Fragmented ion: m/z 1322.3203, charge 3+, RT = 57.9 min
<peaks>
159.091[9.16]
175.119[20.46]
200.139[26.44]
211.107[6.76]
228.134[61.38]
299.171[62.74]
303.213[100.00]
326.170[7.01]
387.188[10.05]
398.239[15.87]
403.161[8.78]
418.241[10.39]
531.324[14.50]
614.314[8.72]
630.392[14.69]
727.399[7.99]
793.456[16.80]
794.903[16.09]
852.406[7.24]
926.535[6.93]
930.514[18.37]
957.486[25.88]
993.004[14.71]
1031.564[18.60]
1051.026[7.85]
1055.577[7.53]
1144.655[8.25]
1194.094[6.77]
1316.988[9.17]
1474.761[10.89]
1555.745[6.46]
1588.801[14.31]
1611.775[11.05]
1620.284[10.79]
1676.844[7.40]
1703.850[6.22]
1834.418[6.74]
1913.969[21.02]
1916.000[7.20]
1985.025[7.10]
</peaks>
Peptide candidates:
  NLAVTDIKAESC(cam)YLTWDAPLDNGGSEITHYVIDKR - confident, 99%
Chemical formula: C174H270N46O58S; Error: +2.0 ppm; Protein match: Titin (TTN, Q8WZ42); Species: Homo sapiens; Residues whose order the peaks leave open: N1-L2, T5-D6, K8-A9, S11-L14, T15-D17, P19-L20, G23-E26
Peak annotations: immonium W at 159.091, y1+ at 175.119, a2+ at 200.139, b2-NH3+ at 211.107, b2+ at 228.134, b3+ at 299.171, y2+ at 303.213, internal PLD at 326.170, internal AVTD at 387.188, b4+ at 398.239, internal TWD at 403.161, y3+ at 418.241, y4+ at 531.324, b6+ at 614.314, y5+ at 630.392, b7+ at 727.399, y6+ at 793.456, y14++ at 794.903, b9+ at 926.535, y7+ at 930.514, y17++ at 957.486, y18++ at 993.004, y8+ at 1031.564, b10+ at 1055.577, y9+ at 1144.655, y21++ at 1194.094, y13+ at 1474.761, y14+ at 1588.801, y15+ at 1703.850, y17+ at 1913.969, y18+ at 1985.025

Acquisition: The sample was sourced from Homo sapiens. Experimental condition: clinical group: histologically normal; time: fetal; material: heart; extract: basic reversed-phase peptide fractionation; method: basic reversed-phase fractionation, LTQ Orbitrap Elite; fraction: 10. Protease: trypsin. Fragmentation type: HCD.